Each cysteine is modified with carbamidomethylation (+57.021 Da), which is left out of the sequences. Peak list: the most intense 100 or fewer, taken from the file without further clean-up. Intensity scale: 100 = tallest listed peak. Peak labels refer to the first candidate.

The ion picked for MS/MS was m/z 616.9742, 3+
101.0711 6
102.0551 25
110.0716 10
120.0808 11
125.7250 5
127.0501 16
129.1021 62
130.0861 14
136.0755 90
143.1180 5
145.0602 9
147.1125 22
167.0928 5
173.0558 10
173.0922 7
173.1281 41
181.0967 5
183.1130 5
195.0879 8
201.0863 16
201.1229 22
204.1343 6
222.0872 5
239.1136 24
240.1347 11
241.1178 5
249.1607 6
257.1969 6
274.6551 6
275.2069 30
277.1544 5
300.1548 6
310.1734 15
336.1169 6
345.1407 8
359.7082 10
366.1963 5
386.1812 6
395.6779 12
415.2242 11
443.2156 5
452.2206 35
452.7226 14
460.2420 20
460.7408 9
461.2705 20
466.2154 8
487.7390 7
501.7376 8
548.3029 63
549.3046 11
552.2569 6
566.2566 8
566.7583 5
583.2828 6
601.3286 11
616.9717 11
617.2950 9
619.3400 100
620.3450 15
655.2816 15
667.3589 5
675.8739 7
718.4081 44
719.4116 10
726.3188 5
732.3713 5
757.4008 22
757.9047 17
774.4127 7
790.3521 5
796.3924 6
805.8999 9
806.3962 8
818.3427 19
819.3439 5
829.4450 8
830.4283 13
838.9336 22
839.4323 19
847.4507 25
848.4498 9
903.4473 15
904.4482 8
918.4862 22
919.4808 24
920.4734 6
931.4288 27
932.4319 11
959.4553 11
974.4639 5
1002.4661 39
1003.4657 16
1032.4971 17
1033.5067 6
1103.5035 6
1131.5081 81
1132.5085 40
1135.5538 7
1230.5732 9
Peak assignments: y1 +K 147.1125 | y2 +K 275.2069 | y4 +GE 461.2705 | y5 +S 548.3029 | y5(2+) 274.6551 | y6 +A 619.3400 | y6(2+) 310.1734 | y7 +V 718.4081 | y7(2+) 359.7082 | y8 +E 847.4507 | y9 +A 918.4862 | y12(2+) +RYL 675.8739 | y13(2+) +Y 757.4008 | y14(2+) +Y 838.9336 | b2 +GD 173.0558 | b3 +Y 336.1169 | b5 +YR 655.2816 | b6 +Y 818.3427 | b7 +L 931.4288 | b7(2+) 466.2154 | b8 +A 1002.4661 | b8(2+) 501.7376 | b9 +E 1131.5081 | b9(2+) 566.2566 | b10 +V 1230.5732 | y1-H2O 129.1021 | y1-NH3 130.0861 | y2-H2O 257.1969 | y6-H2O 601.3286 | y8-H2O 829.4450 | y8-NH3 830.4283 | y8-H2O(2+) 415.2242 | y12-NH3(2+) 667.3589 | a2 145.0602 | a6 790.3521 | prec(3+) 616.9717 | internal-AE-CO 173.0922 | internal-AE 201.0863 | internal-YL-CO 249.1607 | internal-YL 277.1544 | internal-AEV 300.1548 | internal-ASGE 345.1407 | E immonium 102.0551 | Y immonium 136.0755 | y5 iso1 549.3046 | b9(2+) iso1 566.7583 | y6 iso1 620.3450 | y7 iso1 719.4116 | y13(2+) iso1 757.9047 | b6 iso1 819.3439 | y14(2+) iso1 839.4323 | y8 iso1 848.4498 | b7 iso1 932.4319 | b8 iso1 1003.4657 | b9 iso1 1132.5085
Proposed peptide: GDYYRYLAEVASGEKK
Match probability: 0.99
Modifications: none
Chemical formula: C83H125N21O27
Monoisotopic mass: 1847.9054 Da
Precursor error: -2.5 ppm
Organism: Homo sapiens

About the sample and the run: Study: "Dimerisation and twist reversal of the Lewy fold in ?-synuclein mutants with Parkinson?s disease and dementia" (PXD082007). The sample was sourced from Homo sapiens. Sample conditions: material: brain; extract: sarkosyl-insoluble fraction; method: label-free LC-MS/MS, Q Exactive Plus. Cleavage enzyme: trypsin. Precursor fragmentation: HCD.